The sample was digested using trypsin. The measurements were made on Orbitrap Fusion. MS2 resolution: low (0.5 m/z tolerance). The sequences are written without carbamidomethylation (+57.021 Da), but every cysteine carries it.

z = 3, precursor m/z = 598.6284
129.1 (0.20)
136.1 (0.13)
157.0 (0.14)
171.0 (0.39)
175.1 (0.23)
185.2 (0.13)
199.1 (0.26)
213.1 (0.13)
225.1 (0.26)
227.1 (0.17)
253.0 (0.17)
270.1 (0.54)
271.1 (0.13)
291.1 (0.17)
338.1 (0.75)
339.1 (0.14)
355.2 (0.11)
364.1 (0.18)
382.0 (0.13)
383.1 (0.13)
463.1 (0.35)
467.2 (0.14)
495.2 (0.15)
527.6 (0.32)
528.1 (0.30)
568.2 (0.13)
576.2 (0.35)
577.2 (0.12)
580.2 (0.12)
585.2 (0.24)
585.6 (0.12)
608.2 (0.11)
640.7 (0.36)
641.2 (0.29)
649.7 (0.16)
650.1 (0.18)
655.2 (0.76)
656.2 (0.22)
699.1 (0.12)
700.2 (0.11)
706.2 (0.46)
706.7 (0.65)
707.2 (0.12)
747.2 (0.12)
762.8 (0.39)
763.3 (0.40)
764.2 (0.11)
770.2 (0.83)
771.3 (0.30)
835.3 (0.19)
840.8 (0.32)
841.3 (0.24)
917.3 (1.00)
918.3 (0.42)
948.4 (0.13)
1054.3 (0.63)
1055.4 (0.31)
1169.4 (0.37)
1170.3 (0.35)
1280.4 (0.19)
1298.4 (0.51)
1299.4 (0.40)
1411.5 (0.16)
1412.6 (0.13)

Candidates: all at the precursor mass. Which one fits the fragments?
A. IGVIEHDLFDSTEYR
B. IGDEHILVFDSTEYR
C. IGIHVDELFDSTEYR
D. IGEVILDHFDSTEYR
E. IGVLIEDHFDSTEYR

IGVLIEDHFDSTEYR, candidate E.

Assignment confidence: almost certain
Fragment annotation:
917.3 y7
770.2 y6
655.2 y5
338.1 y2
706.7 y11++
1054.3 y8
270.1 b3
1298.4 y10
918.3 y7 13C
763.3 y12++
1299.4 y10 13C
171.0 b2
1169.4 y9
527.6 y8++
840.8 y14++
1055.4 y8 13C
771.3 y6 13C
641.2 y10-NH3++ or y10-H2O++
585.2 y9++
175.1 y1
656.2 y5 13C
1280.4 y10-H2O
650.1 y10++
1411.5 y11
467.2 y3
157.0 y1-H2O
136.1 immonium Y
1412.6 y11 13C
568.2 y4
355.2 a4